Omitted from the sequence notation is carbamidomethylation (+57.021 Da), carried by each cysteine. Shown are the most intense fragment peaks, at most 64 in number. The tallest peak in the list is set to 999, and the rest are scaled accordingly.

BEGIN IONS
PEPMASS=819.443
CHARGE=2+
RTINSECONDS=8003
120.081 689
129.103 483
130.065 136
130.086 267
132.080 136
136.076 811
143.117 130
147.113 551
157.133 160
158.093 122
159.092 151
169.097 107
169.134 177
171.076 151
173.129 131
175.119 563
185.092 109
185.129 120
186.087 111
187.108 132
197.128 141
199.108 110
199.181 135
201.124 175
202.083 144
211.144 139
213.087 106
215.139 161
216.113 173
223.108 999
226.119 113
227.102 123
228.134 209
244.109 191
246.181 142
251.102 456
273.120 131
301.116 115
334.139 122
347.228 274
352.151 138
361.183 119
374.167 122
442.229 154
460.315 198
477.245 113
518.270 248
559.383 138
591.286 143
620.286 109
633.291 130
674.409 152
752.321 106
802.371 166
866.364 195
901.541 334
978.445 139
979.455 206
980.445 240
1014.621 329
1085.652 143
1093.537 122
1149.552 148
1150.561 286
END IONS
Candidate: SYTSNAINIDVLTVK
ID confidence: 99%
Other candidates: nothing close
Modified residues: none
From protein: Carboxypeptidase (CELE_Y16B4A.2, K8ESM2)
Location: 2024-2038
Specificity: one end was not made by the enzyme
Order not shown by the fragments: S1-Y2, S4-N5, N8-I9
Explained peaks: 129.10 (y1-H2O); 130.09 (y1-NH3); 136.08 (imm(Y)); 147.11 (y1); 223.11 (a2); 246.18 (y2); 251.10 (b2); 273.12 (internal SNA); 334.14 (b3-H2O); 347.23 (y3); 352.15 (b3); 374.17 (internal TSNA); 442.23 (internal NIDV); 460.32 (y4); 559.38 (y5); 674.41 (y6); 901.54 (y8); 1014.62 (y9); 1085.65 (y10)

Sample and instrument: Species listed for the study: Caenorhabditis elegans and Homo sapiens. The enzyme used for digestion was trypsin. For these measurements the instrument was Q Exactive HF and fragmentation was done by HCD.